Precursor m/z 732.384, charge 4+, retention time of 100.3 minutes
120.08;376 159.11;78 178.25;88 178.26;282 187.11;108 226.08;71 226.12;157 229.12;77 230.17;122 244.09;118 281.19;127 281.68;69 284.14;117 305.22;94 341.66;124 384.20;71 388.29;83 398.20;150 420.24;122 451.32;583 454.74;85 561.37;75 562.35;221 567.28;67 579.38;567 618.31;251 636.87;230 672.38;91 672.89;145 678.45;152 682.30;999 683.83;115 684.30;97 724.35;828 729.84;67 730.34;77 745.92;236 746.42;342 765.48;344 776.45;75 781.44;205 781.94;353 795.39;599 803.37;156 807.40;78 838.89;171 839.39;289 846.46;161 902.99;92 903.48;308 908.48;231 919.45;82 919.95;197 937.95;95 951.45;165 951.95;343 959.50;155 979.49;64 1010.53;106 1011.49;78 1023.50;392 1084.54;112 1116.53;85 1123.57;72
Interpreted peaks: no ion series assigned
Best candidate: no confident match

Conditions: Material from Mus musculus was analysed. Sample conditions: material: heart. Cleavage enzyme: trypsin. Mass spectrometer: Orbitrap Fusion Lumos. Fragmentation method: HCD.